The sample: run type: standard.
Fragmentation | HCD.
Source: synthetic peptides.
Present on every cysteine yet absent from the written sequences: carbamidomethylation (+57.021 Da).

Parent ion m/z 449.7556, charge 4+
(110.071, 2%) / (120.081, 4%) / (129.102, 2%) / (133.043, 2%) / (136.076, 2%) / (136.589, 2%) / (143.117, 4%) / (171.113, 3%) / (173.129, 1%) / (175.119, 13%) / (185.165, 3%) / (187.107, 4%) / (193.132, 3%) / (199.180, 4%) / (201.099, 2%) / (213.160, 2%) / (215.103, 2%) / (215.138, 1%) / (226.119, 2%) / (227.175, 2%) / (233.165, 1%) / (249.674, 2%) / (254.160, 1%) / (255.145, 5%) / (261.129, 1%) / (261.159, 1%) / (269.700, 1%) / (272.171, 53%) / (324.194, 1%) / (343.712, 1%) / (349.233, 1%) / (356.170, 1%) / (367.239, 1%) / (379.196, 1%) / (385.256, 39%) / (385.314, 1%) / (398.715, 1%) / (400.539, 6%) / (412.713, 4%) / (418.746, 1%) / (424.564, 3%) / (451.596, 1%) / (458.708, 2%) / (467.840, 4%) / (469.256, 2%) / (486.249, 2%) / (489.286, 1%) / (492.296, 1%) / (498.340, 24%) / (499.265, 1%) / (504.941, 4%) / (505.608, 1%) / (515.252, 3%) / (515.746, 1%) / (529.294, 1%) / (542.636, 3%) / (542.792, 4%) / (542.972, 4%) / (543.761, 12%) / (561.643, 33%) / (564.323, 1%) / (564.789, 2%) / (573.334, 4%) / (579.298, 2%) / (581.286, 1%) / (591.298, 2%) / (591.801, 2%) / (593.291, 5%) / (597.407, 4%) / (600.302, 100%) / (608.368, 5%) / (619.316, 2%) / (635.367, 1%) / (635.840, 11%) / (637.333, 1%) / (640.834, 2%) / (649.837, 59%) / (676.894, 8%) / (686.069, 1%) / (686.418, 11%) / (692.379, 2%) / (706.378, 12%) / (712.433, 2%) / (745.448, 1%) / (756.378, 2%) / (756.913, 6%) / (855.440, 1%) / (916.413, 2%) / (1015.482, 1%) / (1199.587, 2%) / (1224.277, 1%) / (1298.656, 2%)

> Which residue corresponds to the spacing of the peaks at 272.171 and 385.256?
The observed gap, 113.085, agrees with the residue mass of leucine or isoleucine (L/I), 113.084.

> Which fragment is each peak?
175.119 is y1 +R, 272.171 is y2 +P, 136.589 is y2^2, 385.256 is y3 +L, 193.132 is y3^2, 498.340 is y4 +L, 249.674 is y4^2, 597.407 is y5 +V, 712.433 is y6 +D, 608.368 is y10^2, 676.894 is y11^2 +H, 451.596 is y11^3, 756.913 is y12^2 +C, 504.941 is y12^3, 542.636 is y13^3 +L, 561.643 is y14^3 +G, 171.113 is b2 +LG, 581.286 is b5 +LCH, 412.713 is b7^2 +SR, 469.256 is b8^2 +I, 542.792 is b9^2 +F, 600.302 is b10^2 +D, 400.539 is b10^3, 1298.656 is b11 +V, 649.837 is b11^2, 706.378 is b12^2 +L, 254.160 is y2-18, 255.145 is y2-17, 591.298 is b10-18^2, 640.834 is b11-18^2, 143.117 is a2, 185.165 is int(VL-28), 187.107 is int(DV-28), 199.180 is int(LL-28), 213.160 is int(VL), 215.103 is int(DV), 227.175 is int(LL), 233.165 is int(IF-28), 261.159 is int(IF), 110.071 is H immonium, 120.081 is F immonium, 133.043 is C(cam) immonium, 542.972 is y13^3 iso1, 591.801 is b10-18^2 iso1

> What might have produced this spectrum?
LGLCHSRIFDVLLPR
Estimated probability: 99%
Alternatives: none

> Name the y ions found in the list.
y1, y2, y3, y4, y5, y6, y10, y11, y12, y13 and y14.

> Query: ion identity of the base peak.
Assignment for m/z 600.302: b10^2, i.e. the first 10 residues (LGLCHSRIFD), charge 2+.

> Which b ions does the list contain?
b2, b5, b7, b8, b9, b10, b11 and b12.